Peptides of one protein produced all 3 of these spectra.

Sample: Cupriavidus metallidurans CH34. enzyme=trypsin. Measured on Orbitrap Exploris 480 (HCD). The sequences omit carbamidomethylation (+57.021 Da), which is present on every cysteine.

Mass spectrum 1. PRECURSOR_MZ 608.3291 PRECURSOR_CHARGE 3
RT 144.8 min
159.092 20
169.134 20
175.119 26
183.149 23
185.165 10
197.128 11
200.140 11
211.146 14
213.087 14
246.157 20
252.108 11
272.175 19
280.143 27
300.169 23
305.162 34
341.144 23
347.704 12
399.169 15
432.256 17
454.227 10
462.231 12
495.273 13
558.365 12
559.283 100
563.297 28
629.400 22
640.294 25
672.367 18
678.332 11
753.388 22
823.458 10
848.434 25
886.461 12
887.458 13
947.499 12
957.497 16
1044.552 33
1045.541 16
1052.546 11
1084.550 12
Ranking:
1) WLLPENIADVLPSEAR: confident
Matched peaks:
- 159.092: Imm-W
- 175.119: y1
- 246.157: y2
- 272.175: a2
- 280.143: y5^2
- 300.169: b2
- 341.144: PEN internal
- 454.227: LPEN internal
- 462.231: y4
- 559.283: y5
- 640.294: PENIAD internal
- 672.367: y6
- 753.388: b6
- 886.461: y8
- 957.497: y9
- 1052.546: b9
Apparently also in the isolation window: PIFHNLPDWLAHLETAHPVGIDMGLSR [z=5] - b2 211.146, y4 432.256, b4 495.273, y5 563.297, y9 947.499, y10 1044.552

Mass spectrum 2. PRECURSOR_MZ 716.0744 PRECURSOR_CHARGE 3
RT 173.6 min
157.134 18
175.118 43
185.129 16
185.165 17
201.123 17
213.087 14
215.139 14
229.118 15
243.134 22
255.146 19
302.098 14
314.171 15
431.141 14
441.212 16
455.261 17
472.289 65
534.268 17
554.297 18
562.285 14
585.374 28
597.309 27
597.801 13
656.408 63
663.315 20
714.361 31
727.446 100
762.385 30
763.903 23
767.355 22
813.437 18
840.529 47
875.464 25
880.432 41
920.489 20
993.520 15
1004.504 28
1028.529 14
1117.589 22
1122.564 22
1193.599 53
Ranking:
1) LDLCHAGILEALLAALPSIR: confident
Matched peaks:
- 157.134: AL-CO internal
- 175.118: y1
- 185.129: AL internal
- 201.123: a2
- 215.139: LE-CO internal
- 229.118: b2
- 243.134: LE internal
- 314.171: LEA internal
- 455.261: y4-NH3
- 472.289: y4
- 585.374: y5
- 597.309: b11^2
- 656.408: y6
- 727.446: y7
- 767.355: b7
- 840.529: y8
- 880.432: b8
- 993.520: b9
- 1122.564: b10
- 1193.599: b11

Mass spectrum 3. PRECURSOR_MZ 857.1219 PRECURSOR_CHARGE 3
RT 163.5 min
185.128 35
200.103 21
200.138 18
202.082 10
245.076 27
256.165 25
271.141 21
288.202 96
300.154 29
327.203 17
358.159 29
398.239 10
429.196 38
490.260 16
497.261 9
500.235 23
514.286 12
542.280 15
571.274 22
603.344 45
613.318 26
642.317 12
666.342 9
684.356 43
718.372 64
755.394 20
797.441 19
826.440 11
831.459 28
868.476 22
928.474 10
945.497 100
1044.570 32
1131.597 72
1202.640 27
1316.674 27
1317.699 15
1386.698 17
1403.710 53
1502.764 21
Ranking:
1) ALDELAALAAQVSNASVNIDLSDLR: confident
Matched peaks:
- 185.128: b2
- 200.103: AQ internal
- 202.082: SN internal
- 245.076: DE internal
- 256.165: LAA internal
- 271.141: AAQ internal
- 288.202: y2
- 300.154: b3
- 327.203: VNI internal
- 358.159: LDE internal
- 429.196: b4
- 490.260: y4
- 514.286: a5
- 542.280: b5
- 603.344: y5
- 613.318: b6
- 666.342: b7-H2O
- 684.356: b7
- 718.372: y6
- 797.441: b8
- 831.459: y7
- 868.476: b9
- 928.474: y8-NH3
- 945.497: y8
- 1044.570: y9
- 1131.597: y10
- 1202.640: y11
- 1316.674: y12
- 1386.698: y13-NH3
- 1403.710: y13
- 1502.764: y14

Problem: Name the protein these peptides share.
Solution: ATP phosphoribosyltransferase regulatory subunit (hisZ, Q1LLK0).

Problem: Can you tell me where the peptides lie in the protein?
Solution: WLLPENIADVLPSEAR (5-20), LDLCHAGILEALLAALPSIR (159-178), ALDELAALAAQVSNASVNIDLSDLR (240-264).

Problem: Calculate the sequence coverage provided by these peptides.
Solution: The peptides cover 61 of the 383 residues, i.e. 16%.